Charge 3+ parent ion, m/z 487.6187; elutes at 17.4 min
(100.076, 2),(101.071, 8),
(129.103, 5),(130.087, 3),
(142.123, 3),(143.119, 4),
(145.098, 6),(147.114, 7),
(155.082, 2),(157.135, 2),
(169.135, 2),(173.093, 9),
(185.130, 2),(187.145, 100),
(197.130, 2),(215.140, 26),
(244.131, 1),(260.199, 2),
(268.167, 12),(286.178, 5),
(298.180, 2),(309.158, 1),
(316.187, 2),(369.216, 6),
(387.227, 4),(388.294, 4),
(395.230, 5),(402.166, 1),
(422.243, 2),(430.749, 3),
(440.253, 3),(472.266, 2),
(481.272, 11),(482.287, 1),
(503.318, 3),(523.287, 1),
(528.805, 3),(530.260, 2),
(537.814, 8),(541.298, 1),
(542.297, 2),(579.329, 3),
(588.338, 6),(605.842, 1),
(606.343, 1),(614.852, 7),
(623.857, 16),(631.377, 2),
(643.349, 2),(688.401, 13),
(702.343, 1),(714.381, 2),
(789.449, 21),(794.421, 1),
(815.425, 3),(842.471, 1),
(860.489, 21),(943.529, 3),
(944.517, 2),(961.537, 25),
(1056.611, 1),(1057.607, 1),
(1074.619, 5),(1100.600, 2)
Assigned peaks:
147.114  y(1)
260.199  y(2)
388.294  y(3)
503.318  y(4)
631.377  y(5)
688.401  y(6)
789.449  y(7)
395.230  y(7)^2
860.489  y(8)
430.749  y(8)^2
961.537  y(9)
481.272  y(9)^2
1074.619  y(10)
537.814  y(10)^2
588.338  y(11)^2
623.857  y(12)^2
215.140  b(2)
286.178  b(3)
387.227  b(4)
129.103  y(1)-H2O
130.087  y(1)-NH3
842.471  y(8)-H2O
943.529  y(9)-H2O
944.517  y(9)-NH3
472.266  y(9)-H2O^2
1056.611  y(10)-H2O
528.805  y(10)-H2O^2
579.329  y(11)-H2O^2
614.852  y(12)-H2O^2
197.130  b(2)-H2O
268.167  b(3)-H2O
369.216  b(4)-H2O
187.145  a(2)
145.098  internal-AT-CO
155.082  internal-AT-H2O
157.135  internal-LA-CO
173.093  internal-AT
185.130  internal-LA
244.131  internal-DK
298.180  internal-TLT-H2O
316.187  internal-TLT
402.166  internal-TGQD
101.071  Imm-Q
1057.607  y(10)-H2O isotope
Peptide call: TLATLTATGQDKIK
Certainty: 99%
Other possibilities: none
PTMs: none
Theoretical neutral mass: 1459.8246 Da
Precursor error: +6.6 ppm
Explained intensity: 91%
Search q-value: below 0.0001
From protein: Acetylornithine aminotransferase (argD, A0A4P6HPV3)

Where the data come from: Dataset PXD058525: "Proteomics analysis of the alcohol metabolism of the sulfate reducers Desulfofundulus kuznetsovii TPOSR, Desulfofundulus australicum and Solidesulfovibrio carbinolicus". Experimental condition: material: cells; genotype: wild type; treatment: electron donor: ethanol; dose: 20 mM; medium: sulfate basal medium with cobalt and vitamin B12; time: mid-exponential phase. Proteins were cut into peptides with trypsin. These are HCD spectra acquired on Orbitrap Exploris 480.